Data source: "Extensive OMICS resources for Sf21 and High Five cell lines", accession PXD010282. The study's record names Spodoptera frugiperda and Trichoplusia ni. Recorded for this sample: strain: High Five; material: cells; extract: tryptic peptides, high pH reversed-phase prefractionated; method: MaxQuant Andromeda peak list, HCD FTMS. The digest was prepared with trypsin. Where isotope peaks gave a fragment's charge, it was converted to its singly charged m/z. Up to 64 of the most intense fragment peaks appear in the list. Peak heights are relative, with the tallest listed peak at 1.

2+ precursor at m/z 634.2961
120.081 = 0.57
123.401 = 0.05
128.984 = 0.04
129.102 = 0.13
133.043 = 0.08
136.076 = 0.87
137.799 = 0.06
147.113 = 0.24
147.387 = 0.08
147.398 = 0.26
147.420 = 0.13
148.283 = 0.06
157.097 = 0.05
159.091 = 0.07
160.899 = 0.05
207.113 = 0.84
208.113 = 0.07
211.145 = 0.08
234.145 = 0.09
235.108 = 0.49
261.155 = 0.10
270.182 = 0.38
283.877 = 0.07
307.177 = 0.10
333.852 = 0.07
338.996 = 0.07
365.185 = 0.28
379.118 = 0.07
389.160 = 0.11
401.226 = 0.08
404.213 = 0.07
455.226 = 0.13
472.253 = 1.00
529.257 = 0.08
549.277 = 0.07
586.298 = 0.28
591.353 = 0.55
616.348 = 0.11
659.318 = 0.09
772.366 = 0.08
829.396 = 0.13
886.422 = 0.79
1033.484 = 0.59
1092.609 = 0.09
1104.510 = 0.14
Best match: YAFGGWNPNNK
Conf.: secure, 99%
PTMs: none | Share of listed intensity explained: 66% | Bond coverage: 9 of 10 | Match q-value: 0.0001 | From protein: Cytokine receptor (LOC113492128, A0A7E5VAE2) | Position in protein: 927-937 | Protein's organism: Trichoplusia ni | Neutral mass: 1266.578 Da | Residues the ladder does not order: P8-N9
Labelled peaks: 472.253 y4; 136.076 imm(Y); 207.113 a2; 886.422 y8; 1033.484 y9; 120.081 imm(F); 235.108 b2; 586.298 y5; 147.113 y1; 1104.510 y10; 129.102 y1-H2O; 829.396 y7; 455.226 y4-NH3; 261.155 y2; 772.366 y6; 159.091 imm(W); 208.113 a2 isotope